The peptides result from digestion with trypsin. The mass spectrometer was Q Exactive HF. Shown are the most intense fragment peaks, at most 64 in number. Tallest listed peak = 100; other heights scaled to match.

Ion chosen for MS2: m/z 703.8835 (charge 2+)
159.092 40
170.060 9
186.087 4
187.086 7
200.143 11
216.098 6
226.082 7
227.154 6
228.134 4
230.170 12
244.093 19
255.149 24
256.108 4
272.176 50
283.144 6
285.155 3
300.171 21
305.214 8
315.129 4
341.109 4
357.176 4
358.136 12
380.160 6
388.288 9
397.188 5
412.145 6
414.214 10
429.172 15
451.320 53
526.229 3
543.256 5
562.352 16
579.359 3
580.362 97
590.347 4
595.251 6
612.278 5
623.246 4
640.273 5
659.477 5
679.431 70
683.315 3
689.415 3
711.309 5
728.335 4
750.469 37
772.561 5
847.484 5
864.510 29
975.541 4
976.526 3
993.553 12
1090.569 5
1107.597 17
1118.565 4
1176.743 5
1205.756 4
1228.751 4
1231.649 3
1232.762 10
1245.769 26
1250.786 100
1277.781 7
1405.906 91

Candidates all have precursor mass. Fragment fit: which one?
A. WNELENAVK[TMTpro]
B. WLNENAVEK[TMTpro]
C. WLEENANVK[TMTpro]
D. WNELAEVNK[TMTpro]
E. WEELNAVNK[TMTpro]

The answer is WLNENAVEK[TMTpro], option B.

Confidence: 99%
Identified fragments: 580.362 (y2), 679.431 (y3), 451.320 (y1), 272.176 (a2), 159.092 (immonium W), 750.469 (y4), 864.510 (y5), 300.171 (b2), 244.093 (int. NE), 1107.597 (y7), 562.352 (y2-H2O), 429.172 (int. NENA), 358.136 (int. NEN), 993.553 (y6), 414.214 (b3), 305.214 (whole tag), 226.082 (int. NE-H2O), 216.098 (int. NE-CO), 1090.569 (y7-NH3), 543.256 (b4), 397.188 (b3-NH3), 711.309 (b6-NH3), 640.273 (b5-NH3), 847.484 (y5-NH3), 728.335 (b6), 975.541 (y6-H2O), 228.134 (int. LN), 357.176 (int. LNE), 315.129 (int. ENA), 186.087 (int. NA), 526.229 (b4-NH3), 285.155 (int. NAV), 976.526 (y6-NH3)